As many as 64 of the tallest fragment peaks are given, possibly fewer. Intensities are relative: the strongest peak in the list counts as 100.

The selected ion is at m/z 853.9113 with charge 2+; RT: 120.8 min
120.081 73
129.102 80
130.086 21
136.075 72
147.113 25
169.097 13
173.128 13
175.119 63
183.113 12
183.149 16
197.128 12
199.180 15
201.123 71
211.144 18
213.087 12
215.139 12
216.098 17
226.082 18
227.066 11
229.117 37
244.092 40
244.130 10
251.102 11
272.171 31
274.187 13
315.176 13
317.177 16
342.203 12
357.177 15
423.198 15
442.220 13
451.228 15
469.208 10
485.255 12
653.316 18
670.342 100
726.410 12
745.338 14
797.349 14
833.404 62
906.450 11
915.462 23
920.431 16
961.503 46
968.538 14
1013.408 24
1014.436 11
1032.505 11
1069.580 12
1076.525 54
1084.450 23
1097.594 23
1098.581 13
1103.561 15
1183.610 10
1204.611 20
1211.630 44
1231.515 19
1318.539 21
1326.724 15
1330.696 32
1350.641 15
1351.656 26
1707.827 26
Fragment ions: 120.081 = imm. F, 129.102 = y1-18, 130.086 = y1-17, 136.075 = imm. Y, 147.113 = y1, 216.098 = a2, 226.082 = b2-18, 227.066 = b2-17, 244.092 = b2, 357.177 = b3, 906.450 = y7, 920.431 = b8-18, 1350.641 = y11
Candidate: QDIPAFEHYMSQLK [good, 90%]
Modifications: none; Chemical formula: C77H115N19O23S; Precursor mass error: -3.1 ppm; Cleavages seen: 4 of 13; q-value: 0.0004; Protein match: 26S proteasome non-ATPase regulatory subunit 8 (G4M1T7); Residues: 76-89; Species: Schistosoma mansoni; Precursor neutral mass: 1705.808 Da; Order not shown by the fragments: Q1-D2, P4-E7, H8-L13

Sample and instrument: Source organism: Schistosoma mansoni. Recorded for this sample: material: male posterior third (back end); time: adult, 45 days after mouse infection; sex: male. The proteins underwent trypsin digestion.